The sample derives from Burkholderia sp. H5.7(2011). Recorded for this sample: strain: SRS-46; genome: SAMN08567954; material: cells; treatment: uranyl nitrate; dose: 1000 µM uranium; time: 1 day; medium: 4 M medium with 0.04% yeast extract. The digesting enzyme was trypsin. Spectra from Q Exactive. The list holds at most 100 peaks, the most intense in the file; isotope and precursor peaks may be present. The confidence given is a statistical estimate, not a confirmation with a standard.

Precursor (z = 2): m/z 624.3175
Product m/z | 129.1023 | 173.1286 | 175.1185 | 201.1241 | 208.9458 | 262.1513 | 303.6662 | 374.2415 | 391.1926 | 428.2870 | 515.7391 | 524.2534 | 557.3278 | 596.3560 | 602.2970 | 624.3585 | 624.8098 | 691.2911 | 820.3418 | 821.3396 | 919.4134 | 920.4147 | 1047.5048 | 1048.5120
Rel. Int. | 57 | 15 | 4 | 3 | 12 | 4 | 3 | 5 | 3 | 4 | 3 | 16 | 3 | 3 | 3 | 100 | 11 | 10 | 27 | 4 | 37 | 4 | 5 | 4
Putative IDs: {"SLKVENADESR": 0.99}
Modifications: none | Molecular formula: C50H86N16O21 | Precursor mass error: +4.1 ppm | Explained intensity: 43% | Source protein: Anthranilate phosphoribosyltransferase (trpD, A0AA40RA77) | Neutral mass: 1246.620 Da
Annotation: [(173.1286, "a2"), (175.1185, "y1"), (201.1241, "b2"), (262.1513, "y2"), (391.1926, "y3"), (428.2870, "b4"), (515.7391, "y9-NH3++"), (524.2534, "y9++"), (557.3278, "b5"), (691.2911, "y6"), (820.3418, "y7"), (821.3396, "y7 M+1"), (919.4134, "y8"), (920.4147, "y8 M+1"), (1047.5048, "y9"), (1048.5120, "y9 M+1")]